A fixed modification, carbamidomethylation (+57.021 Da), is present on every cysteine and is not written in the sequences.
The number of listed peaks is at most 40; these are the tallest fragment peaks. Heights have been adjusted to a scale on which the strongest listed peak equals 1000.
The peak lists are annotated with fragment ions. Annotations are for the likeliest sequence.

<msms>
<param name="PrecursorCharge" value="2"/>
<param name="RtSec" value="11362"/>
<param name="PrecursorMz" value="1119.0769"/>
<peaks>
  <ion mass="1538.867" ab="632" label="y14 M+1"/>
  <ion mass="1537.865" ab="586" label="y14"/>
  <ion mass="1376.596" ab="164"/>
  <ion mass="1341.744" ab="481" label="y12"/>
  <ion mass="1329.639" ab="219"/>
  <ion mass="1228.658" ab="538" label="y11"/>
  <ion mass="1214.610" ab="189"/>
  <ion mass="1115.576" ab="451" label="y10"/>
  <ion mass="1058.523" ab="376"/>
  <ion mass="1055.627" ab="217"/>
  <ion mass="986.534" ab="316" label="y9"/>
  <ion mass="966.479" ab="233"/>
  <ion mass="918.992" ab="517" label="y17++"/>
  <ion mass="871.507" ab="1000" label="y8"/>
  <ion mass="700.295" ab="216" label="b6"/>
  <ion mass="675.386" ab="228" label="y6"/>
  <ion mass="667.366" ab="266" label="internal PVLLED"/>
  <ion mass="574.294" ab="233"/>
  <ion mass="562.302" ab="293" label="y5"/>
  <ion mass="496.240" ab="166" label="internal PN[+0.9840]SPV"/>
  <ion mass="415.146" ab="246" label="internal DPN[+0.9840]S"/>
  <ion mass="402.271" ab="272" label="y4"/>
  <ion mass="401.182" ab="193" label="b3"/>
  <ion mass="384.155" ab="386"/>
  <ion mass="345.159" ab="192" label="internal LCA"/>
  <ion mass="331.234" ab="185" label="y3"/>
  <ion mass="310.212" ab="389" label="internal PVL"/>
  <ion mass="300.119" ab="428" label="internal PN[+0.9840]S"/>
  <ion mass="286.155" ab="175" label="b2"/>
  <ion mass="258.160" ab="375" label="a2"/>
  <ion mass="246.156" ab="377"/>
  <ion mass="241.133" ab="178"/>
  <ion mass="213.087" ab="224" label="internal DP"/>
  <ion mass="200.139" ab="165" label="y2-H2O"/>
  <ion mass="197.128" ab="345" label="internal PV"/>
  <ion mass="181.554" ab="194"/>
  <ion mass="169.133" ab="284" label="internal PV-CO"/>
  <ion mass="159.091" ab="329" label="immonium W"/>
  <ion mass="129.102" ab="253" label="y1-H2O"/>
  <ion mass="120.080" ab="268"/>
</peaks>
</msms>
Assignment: WVDPN[+0.9840]SPVLLEDPVLCALAK
Certainty: 0.95
Modifications: deamidation on N5
Explained intensity: 76%
Measured neutral mass: 2236.139 Da
Stretches of unproven order: W1-V2, P4-S6, P7-V8, P13-V14, L18-K20

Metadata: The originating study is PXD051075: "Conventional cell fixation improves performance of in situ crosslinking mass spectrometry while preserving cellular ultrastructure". Species listed for the study: Escherichia coli and Homo sapiens. Digestion was done with trypsin. Instrument used: Orbitrap Eclipse. Fragmentation used: HCD.